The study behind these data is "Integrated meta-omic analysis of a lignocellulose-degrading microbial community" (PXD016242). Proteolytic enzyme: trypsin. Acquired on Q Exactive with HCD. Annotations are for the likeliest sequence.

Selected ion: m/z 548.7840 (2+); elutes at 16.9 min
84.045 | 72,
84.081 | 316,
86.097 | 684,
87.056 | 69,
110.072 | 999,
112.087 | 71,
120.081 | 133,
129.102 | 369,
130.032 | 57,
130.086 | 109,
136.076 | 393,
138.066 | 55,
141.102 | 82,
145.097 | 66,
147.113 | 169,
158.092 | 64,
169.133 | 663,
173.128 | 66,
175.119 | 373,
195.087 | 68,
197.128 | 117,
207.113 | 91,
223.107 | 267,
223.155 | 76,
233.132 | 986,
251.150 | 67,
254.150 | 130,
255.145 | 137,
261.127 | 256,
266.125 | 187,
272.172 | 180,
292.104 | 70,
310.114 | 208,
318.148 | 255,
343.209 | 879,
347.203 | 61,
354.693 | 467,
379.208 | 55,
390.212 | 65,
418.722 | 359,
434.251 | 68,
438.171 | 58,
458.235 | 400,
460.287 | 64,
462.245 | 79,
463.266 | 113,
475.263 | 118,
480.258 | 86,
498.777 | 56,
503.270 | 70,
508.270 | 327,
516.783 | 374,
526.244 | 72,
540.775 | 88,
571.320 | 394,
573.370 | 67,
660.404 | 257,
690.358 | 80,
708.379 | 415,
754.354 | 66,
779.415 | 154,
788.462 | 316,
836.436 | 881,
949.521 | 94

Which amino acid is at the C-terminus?
R = arginine.

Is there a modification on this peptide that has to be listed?
The answer is yes: oxidation on M1.

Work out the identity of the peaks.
{"y1+": 175.119, "y2+": 272.172, "y3+": 343.209, "y4+": 458.235, "y5+": 571.320, "y6+": 708.379, "y6++": 354.693, "y7+": 779.415, "y7++": 390.212, "y8+": 836.436, "y8++": 418.722, "y9+": 949.521, "y9++": 475.263, "b2+": 261.127, "b3+": 318.148, "b5+": 526.244, "b7+": 754.354, "y1-NH3+": 158.092, "y2-NH3+": 255.145, "b2-CH4SO+": 197.128, "b3-CH4SO+": 254.150, "b5-CH4SO+": 462.245, "b7-CH4SO+": 690.358, "a2+": 233.132, "parent-CH4SO++": 516.783, "internal HI-CO": 223.155, "internal HI": 251.150, "internal GAH": 266.125, "internal IGAH": 379.208, "imm L/I": 86.097, "imm H": 110.072, "imm R-NH3": 112.087}

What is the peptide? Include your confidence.
M(+15.99)IGAHIDAPR (almost certain)